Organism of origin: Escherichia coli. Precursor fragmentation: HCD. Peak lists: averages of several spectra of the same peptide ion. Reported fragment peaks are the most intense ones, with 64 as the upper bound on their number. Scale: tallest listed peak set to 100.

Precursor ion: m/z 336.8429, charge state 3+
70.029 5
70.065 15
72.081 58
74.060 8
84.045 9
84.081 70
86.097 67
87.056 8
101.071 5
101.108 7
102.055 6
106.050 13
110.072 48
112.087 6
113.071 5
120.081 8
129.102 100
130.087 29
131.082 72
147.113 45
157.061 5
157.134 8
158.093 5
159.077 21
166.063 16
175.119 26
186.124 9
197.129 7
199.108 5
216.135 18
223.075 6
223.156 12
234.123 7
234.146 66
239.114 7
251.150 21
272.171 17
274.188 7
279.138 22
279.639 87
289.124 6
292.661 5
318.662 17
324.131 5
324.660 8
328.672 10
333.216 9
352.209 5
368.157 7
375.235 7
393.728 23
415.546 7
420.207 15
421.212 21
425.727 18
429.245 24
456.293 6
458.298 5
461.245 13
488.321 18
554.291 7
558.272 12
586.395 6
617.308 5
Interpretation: SAM[+15.9949]RDVVSK (prob. 0.99)
PTMs: oxidation on M3
Formula: C40H73N13O15S
Theoretical neutral mass: 1007.5070 Da
Source protein: D-tagatose-1,6-bisphosphate aldolase subunit GatY (gatY, P0C8J6)
Fragment assignments: y1 +K = 147.11; y1^2 = 74.06; y2 +S = 234.15; y3 +V = 333.22; y6^2 +RDV = 352.21; y7^2 +M[+15.9949] = 425.73; y8^2 +A = 461.25; b2 +SA = 159.08; b5^2 +M[+15.9949]RD = 289.12; y1-H2O = 129.10; y1-NH3 = 130.09; y2-H2O = 216.14; y7-CH4SO^2 = 393.73; y8-CH4SO^2 = 429.25; a2 = 131.08; imm V = 72.08; imm K-NH3 = 84.08; imm K = 101.11; imm R-NH3 = 112.09